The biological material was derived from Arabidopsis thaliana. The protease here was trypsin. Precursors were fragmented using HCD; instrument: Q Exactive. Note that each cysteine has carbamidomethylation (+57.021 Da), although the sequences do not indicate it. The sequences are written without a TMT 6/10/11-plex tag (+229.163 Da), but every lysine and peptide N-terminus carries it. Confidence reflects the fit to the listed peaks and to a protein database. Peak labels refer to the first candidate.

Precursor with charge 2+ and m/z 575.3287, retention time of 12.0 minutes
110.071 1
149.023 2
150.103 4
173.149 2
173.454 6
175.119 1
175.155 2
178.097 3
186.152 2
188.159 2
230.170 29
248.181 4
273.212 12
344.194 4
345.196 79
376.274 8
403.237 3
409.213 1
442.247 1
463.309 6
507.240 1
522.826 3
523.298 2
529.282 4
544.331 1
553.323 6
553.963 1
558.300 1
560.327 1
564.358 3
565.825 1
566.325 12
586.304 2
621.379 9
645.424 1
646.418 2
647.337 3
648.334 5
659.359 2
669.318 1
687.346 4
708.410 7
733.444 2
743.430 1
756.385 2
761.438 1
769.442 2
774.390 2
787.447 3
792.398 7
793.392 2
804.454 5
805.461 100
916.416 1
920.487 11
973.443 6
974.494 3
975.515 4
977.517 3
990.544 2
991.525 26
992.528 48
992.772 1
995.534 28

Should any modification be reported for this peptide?
No, none to report.

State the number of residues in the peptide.
Length: 7 residues.

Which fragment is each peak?
376.274,y1 +K
463.309,y2 +S
564.358,y3 +T
621.379,y4 +G
708.410,y5 +S
805.461,y6 +P
403.237,y6²⁺
345.196,b1 +D
442.247,b2 +P
529.282,b3 +S
586.304,b4 +G
687.346,b5 +T
774.390,b6 +S
787.447,y6-H2O
756.385,b6-H2O
659.359,a5
566.325,precursor-H2O²⁺
230.170,cleaved tag

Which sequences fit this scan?
#1 DPSGTSK: firm

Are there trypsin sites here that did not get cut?
None.

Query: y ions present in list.
y1, y2, y3, y4, y5 and y6.